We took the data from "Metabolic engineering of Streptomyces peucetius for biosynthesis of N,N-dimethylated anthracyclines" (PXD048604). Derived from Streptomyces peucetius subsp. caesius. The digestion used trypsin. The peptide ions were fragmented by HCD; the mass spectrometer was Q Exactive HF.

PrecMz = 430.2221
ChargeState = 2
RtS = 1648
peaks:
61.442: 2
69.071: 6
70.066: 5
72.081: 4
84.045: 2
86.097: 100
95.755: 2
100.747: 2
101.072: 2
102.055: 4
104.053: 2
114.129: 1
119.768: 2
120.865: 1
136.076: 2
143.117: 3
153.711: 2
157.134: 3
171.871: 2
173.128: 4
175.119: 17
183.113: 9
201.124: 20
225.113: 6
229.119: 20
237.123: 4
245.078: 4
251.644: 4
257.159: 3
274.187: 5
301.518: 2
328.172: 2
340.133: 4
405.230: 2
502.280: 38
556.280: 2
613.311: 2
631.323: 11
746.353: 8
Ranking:
#1 IDEPMVR (99%)
Modifications: none
Calculated monoisotopic mass: 858.4269 Da
Precursor mass error: +3.1 ppm
Explained intensity: 81%
Bond coverage: 6 of 6
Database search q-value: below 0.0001
Ions assigned: [(70.066, "P immonium"), (72.081, "V immonium"), (84.045, "E-18 immonium"), (86.097, "L/I immonium"), (102.055, "E immonium"), (104.053, "M immonium"), (175.119, "y1"), (201.124, "a2"), (229.119, "b2"), (245.078, "DE internal"), (251.644, "y4^2"), (257.159, "y2-17"), (274.187, "y2"), (328.172, "PMV internal"), (405.230, "y3"), (502.280, "y4"), (613.311, "y5-18"), (631.323, "y5"), (746.353, "y6")]